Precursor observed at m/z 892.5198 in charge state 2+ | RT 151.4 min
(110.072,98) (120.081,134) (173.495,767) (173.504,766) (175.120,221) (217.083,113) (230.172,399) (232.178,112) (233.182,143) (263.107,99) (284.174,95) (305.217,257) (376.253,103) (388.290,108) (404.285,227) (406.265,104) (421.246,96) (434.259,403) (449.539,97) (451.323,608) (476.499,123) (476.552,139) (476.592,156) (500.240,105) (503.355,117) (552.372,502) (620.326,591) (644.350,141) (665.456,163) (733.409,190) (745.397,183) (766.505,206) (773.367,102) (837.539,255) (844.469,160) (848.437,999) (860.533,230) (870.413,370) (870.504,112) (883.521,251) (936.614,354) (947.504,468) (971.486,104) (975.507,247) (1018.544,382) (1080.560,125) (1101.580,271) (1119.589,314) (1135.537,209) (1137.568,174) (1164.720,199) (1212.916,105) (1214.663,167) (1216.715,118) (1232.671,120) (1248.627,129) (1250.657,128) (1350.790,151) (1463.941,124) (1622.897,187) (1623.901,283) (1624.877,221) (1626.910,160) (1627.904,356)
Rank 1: (tmtpro)-EADLDVATITK(tmtpro) (0.99)
Error: +1.5 ppm
Bond coverage: 9 of 10
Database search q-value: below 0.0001
Protein: Nuclear pore complex protein Nup107 (Nup107, Q8BH74)
Residues: 628-638
Residues whose order the peaks leave open: A2-D3
Fragment annotation:
(110.072,98)[?] (120.081,134)[?] (173.495,767)[?] (173.504,766)[?] (175.120,221)[?] (217.083,113)[?] (230.172,399)[?] (232.178,112)[?] (233.182,143)[?] (263.107,99)[?] (284.174,95)[?] (305.217,257)[whole tag] (376.253,103)[?] (388.290,108)[?] (404.285,227)[?] (406.265,104)[a1] (421.246,96)[?] (434.259,403)[b1] (449.539,97)[?] (451.323,608)[y1] (476.499,123)[?] (476.552,139)[?] (476.592,156)[?] (500.240,105)[?] (503.355,117)[?] (552.372,502)[y2] (620.326,591)[b3] (644.350,141)[?] (665.456,163)[y3] (733.409,190)[b4] (745.397,183)[?] (766.505,206)[y4] (773.367,102)[?] (837.539,255)[y5] (844.469,160)[?] (848.437,999)[b5] (860.533,230)[?] (870.413,370)[?] (870.504,112)[?] (883.521,251)[parent-18^2] (936.614,354)[y6] (947.504,468)[b6] (971.486,104)[?] (975.507,247)[?] (1018.544,382)[b7] (1080.560,125)[?] (1101.580,271)[b8-18] (1119.589,314)[b8] (1135.537,209)[?] (1137.568,174)[?] (1164.720,199)[y8] (1212.916,105)[?] (1214.663,167)[b9-18] (1216.715,118)[?] (1232.671,120)[b9] (1248.627,129)[?] (1250.657,128)[?] (1350.790,151)[y10] (1463.941,124)[?] (1622.897,187)[?] (1623.901,283)[?] (1624.877,221)[?] (1626.910,160)[?] (1627.904,356)[?]

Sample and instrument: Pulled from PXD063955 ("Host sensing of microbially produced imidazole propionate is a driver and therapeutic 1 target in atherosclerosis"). The specimen is from Mus musculus. Digested with trypsin. Fragment spectra were generated by HCD and measured on Orbitrap Fusion.